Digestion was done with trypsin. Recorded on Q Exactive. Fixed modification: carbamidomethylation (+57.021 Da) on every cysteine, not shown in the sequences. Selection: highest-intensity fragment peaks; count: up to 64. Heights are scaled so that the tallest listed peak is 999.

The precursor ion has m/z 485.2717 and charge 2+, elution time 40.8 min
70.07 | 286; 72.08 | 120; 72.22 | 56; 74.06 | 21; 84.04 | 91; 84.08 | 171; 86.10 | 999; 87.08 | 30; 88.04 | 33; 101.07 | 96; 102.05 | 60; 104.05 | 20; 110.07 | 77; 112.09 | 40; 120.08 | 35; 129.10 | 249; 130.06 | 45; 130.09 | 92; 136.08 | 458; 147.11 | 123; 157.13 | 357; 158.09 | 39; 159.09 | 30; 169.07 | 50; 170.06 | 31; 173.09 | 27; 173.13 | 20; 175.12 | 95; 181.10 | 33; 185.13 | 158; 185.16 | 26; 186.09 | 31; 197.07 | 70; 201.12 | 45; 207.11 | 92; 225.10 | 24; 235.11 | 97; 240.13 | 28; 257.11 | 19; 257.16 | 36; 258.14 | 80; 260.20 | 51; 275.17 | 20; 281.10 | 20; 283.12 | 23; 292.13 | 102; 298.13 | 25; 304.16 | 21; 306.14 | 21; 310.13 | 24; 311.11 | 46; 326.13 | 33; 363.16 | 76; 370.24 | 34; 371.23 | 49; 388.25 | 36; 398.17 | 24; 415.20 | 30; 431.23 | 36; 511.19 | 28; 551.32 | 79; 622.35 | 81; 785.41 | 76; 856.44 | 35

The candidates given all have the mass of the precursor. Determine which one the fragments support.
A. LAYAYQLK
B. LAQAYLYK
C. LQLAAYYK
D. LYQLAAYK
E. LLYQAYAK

Option A, LAYAYQLK. The b and y ion matches total 8 for A, 4 for B, 2 for C, 2 for D and 2 for E.

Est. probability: 99%
Fragment annotation:
84.04  immonium Q-NH3
84.08  immonium K-NH3
86.10  immonium L/I
101.07  immonium Q
129.10  y_1-H2O+
130.09  y_1-NH3+
136.08  immonium Y
147.11  y_1+
157.13  a_2+
185.13  b_2+
207.11  internal AY-CO
235.11  internal AY
260.20  y_2+
292.13  internal YQ
306.14  internal AYA
363.16  internal AYQ
370.24  y_3-H2O+
371.23  y_3-NH3+
388.25  y_3+
398.17  internal YAY
551.32  y_4+
622.35  y_5+
785.41  y_6+
856.44  y_7+